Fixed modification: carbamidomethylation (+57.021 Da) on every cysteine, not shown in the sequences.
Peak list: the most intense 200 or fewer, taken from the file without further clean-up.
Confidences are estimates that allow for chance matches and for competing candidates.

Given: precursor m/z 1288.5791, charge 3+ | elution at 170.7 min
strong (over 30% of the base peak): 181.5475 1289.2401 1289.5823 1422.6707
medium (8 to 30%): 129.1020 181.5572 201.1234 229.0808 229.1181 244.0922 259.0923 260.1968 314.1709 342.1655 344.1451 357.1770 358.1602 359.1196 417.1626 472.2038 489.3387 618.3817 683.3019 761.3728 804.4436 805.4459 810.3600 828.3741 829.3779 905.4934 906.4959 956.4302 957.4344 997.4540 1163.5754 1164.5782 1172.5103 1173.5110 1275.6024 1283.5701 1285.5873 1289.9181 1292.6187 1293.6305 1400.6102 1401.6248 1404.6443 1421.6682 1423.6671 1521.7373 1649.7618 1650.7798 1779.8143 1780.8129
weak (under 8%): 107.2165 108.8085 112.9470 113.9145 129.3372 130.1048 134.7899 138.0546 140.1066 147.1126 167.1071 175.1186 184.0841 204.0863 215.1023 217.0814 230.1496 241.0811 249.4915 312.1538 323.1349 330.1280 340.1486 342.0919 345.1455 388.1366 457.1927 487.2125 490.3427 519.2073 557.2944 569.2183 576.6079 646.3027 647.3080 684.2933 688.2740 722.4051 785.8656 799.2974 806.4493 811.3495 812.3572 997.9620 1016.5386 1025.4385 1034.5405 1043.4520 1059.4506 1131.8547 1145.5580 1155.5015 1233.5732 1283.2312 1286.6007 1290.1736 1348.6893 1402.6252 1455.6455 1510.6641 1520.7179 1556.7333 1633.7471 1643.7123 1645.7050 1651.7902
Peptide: [Acetyl]-ADIDNKEQSELDQDLDDVEEVEEEETGEETKLK (99%)
PTMs: acetylation on the N-terminus
Molecular formula: C158H251N39O73
Mass error: +0.7 ppm
Matched intensity: 46%
Backbone bonds with an ion: 22 of 32
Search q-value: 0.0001
Taxon: Homo sapiens
Measured neutral mass: 3862.715 Da
Stretches of unproven order: A1-D2, N5-E7, Q13-D14, L15-E19, G27-E28, T30-K31
Explained peaks: 147.1126 -> y1 | 260.1968 -> y2 | 489.3387 -> y4 | 618.3817 -> y5 | 804.4436 -> y7 | 905.4934 -> y8 | 1034.5405 -> y9 | 1163.5754 -> y10 | 1292.6187 -> y11 | 1421.6682 -> y12 | 1520.7179 -> y13 | 1649.7618 -> y14 | 229.0808 -> b2 | 342.1655 -> b3 | 457.1927 -> b4 | 828.3741 -> b7 | 956.4302 -> b8 | 1043.4520 -> b9 | 1172.5103 -> b10 | 1285.5873 -> b11 | 1400.6102 -> b12 | 1643.7123 -> b14 | 129.1020 -> y1-H2O | 1145.5580 -> y10-H2O | 1275.6024 -> y11-NH3 | 1404.6443 -> y12-NH3 | 810.3600 -> b7-H2O | 811.3495 -> b7-NH3 | 1510.6641 -> b13-H2O | 314.1709 -> a3 | 330.1280 -> int. DDV | 340.1486 -> int. ELD-H2O | 344.1451 -> int. DID | 357.1770 -> int. LDQ | 358.1602 -> int. ELD | 359.1196 -> int. DQD | 388.1366 -> int. EEE | 417.1626 -> int. EETG | 472.2038 -> int. LDQD | 487.2125 -> int. DNKE | 130.1048 -> y1-H2O isotope | 345.1455 -> int. DID isotope | 490.3427 -> y4 isotope | 805.4459 -> y7 isotope | 806.4493 -> y7 2nd isotope | 812.3572 -> b7-NH3 isotope | 829.3779 -> b7 isotope | 906.4959 -> y8 isotope | 1164.5782 -> y10 isotope | 1173.5110 -> b10 isotope | 1286.6007 -> b11 isotope | 1293.6305 -> y11 isotope | 1401.6248 -> b12 isotope | 1402.6252 -> b12 2nd isotope | 1422.6707 -> y12 isotope | 1423.6671 -> y12 2nd isotope

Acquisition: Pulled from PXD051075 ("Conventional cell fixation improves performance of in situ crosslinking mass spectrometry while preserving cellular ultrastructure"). Species listed for the study: Escherichia coli and Homo sapiens. The study tests whether pre-fixing cells with 4% formaldehyde, optionally followed by Triton X-100 permeabilization, preserves cell structure and improves in situ protein labeling and crosslinking for crosslinking mass spectrometry. These runs are monovalent NHS-ester labeling experiments in A549 lung carcinoma cells, comparing live cells with formaldehyde-fixed and fixed plus permeabilized cells, to measure the percent of the proteome labeled. Experimental condition: strain: A549; material: cells; treatment: 4% formaldehyde fixation; dose: 1 mM labeling reagent; time: 30 min labeling; medium: Ham's F-12K with 10% FBS. Digestion enzyme: trypsin. Note that the data were acquired on Orbitrap Eclipse with HCD fragmentation.